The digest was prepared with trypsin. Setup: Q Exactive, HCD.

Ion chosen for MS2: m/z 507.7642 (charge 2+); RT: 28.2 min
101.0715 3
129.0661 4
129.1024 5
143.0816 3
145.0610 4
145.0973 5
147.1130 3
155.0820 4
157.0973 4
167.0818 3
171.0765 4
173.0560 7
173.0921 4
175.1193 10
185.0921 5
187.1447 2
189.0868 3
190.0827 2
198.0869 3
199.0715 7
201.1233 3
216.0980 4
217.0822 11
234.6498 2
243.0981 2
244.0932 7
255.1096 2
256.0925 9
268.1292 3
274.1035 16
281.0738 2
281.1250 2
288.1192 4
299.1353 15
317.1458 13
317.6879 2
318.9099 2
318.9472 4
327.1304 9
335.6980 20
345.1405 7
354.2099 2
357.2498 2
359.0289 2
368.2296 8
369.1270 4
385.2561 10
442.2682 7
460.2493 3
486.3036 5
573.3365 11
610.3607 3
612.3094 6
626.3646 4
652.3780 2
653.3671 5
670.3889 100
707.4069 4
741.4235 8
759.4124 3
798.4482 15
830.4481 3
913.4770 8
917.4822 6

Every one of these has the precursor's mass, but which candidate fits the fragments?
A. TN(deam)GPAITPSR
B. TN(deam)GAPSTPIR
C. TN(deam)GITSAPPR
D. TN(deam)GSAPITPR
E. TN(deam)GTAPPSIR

Option B.

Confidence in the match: 0.99
Assigned peaks:
175.1193: y1 +R
385.2561: y3 +PI
486.3036: y4 +T
573.3365: y5 +S
670.3889: y6 +P
335.6980: y6^2
741.4235: y7 +A
798.4482: y8 +G
913.4770: y9 +N(deam)
217.0822: b2 +TN(deam)
274.1035: b3 +G
345.1405: b4 +A
368.2296: y3-17
652.3780: y6-18
653.3671: y6-17
199.0715: b2-18
256.0925: b3-18
327.1304: b4-18
189.0868: a2
317.1458: a4
101.0715: int. GA-28
129.0661: int. GA
145.0610: int. N(deam)G-28
157.0973: int. PS-28
167.0818: int. PS-18
173.0560: int. N(deam)G
185.0921: int. PS
244.0932: int. N(deam)GA